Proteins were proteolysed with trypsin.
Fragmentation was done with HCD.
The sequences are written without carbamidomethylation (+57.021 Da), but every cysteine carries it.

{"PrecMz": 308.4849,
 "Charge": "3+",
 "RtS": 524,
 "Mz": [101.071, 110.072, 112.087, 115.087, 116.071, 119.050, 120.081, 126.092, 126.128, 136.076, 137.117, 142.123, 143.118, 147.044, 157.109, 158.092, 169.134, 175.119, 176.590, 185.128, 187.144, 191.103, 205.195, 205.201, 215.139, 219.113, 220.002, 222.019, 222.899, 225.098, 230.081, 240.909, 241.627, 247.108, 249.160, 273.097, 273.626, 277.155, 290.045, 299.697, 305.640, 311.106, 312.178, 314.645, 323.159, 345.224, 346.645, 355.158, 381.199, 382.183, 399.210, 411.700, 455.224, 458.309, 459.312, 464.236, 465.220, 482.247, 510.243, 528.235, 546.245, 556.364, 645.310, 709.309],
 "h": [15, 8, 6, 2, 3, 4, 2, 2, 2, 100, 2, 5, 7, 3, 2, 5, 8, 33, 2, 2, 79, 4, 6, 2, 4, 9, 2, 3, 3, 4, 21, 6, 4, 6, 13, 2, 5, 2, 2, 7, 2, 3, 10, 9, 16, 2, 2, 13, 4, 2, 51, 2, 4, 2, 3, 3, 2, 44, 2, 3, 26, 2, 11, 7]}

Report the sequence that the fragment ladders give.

The 3+ precursor at m/z 308.4849 corresponds to a neutral mass of 922.433 Da.

y ions: C-terminus first, starting mass water plus a proton (19.018):
y1 175.119: +156.101 = R
y2 312.178: +137.059 = H
y3 399.210: +87.032 = S
y4 546.245: +147.035 = M(+15.99)
y5 709.309: +163.064 = Y
Delta (MH+ - last y): 214.13 = possibly L/I + T (order not shown)

That gives <gap 214.13>YM(ox)SHR; these steps do not settle the rest.

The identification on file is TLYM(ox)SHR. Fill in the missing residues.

TL weighs 214.132, for the gap of 214.13.
The whole peptide comes to 922.433 Da, against 922.433 measured.

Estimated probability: 0.99
Annotation: immonium H 110.072, immonium R-NH3 112.087, immonium Y 136.076, y_1-H2O 157.109, y_1-NH3 158.092, y_1 175.119, a_2 187.144, y_3-H2O++ 191.103, b_2 215.139, int SH 225.098, y_4-CH4SO++ 241.627, int LY-CO 249.160, y_4++ 273.626, int LY 277.155, int YM(ox) 311.106, y_2 312.178, y_5-CH4SO++ 323.159, y_5-NH3++ 346.645, y_5++ 355.158, y_3-H2O 381.199, y_3-NH3 382.183, y_3 399.210, y_6++ 411.700, y_4-CH4SO 482.247, y_4-H2O 528.235, y_4 546.245, y_5-CH4SO 645.310, y_5 709.309